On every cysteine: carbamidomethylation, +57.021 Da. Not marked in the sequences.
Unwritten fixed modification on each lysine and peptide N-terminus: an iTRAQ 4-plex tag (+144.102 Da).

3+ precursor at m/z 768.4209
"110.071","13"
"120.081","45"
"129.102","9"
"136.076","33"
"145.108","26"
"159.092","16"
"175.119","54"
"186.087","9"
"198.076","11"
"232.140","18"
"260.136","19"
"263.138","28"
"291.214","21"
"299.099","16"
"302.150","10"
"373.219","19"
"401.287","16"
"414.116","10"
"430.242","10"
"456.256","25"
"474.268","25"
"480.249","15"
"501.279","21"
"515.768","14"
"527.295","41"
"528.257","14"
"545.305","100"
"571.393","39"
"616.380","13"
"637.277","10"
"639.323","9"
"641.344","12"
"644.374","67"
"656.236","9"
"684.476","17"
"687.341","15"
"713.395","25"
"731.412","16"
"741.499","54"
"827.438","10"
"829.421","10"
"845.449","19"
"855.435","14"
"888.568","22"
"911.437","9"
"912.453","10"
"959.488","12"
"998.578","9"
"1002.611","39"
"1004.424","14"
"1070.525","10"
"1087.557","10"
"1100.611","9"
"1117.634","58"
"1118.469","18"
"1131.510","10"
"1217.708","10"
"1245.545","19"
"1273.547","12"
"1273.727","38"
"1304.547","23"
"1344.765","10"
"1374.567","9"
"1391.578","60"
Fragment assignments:
mz,ion
120.081,immonium F
145.108,tag ion
175.119,y1
186.087,internal NA
232.140,a1
260.136,b1
373.219,b2
401.287,y3
456.256,b3-H2O
474.268,b3
527.295,b4-H2O
545.305,b4
571.393,y5
616.380,a5
644.374,b5
684.476,y6
713.395,b6-H2O
731.412,b6
741.499,y7
827.438,b7-H2O
845.449,b7
888.568,y8
959.488,b8
1002.611,y9
1070.525,b10-NH3
1087.557,b10
1100.611,y10-NH3
1117.634,y10
1273.727,y12
1344.765,y13
ID: DLTAVSNNAGVDNFGLGLLLR (high)
Elemental formula: C98[13C]3H167N28[15N]O32; Protein's organism: Mus musculus; Observed mass: 2302.241 Da; Order taken from the database: G17-L18

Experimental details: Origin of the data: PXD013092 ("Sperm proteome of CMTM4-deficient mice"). The origin of the sample is Mus musculus. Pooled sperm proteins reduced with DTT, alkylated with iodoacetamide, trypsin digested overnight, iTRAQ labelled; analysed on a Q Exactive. Experimental condition: material: sperm; itraq mix: Cmtm4 knockout and wild type. Protein cleavage by trypsin. What were the spectra measured on? Q Exactive.